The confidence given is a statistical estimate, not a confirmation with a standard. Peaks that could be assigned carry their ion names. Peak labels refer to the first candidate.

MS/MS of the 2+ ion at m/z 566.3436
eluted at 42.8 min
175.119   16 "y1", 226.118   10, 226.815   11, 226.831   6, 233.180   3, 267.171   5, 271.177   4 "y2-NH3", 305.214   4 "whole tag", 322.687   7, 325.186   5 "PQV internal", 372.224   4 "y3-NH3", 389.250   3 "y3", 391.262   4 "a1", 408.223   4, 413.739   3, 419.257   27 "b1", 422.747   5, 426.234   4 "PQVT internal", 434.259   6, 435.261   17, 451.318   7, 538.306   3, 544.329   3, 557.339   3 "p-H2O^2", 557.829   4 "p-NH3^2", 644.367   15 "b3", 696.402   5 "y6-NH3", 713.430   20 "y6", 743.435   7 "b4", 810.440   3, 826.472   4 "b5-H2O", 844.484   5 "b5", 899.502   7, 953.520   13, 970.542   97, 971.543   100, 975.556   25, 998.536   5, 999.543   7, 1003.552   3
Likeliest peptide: [+304.2071]-NPQVTLR
Match probability: 99%
Theoretical neutral mass: 1130.6732 Da | Precursor mass error: -0.5 ppm | Explained intensity: 28% | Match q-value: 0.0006 | Neutral mass: 1130.673 Da

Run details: Proteolysis: trypsin. Analysis was carried out on Orbitrap Fusion Lumos.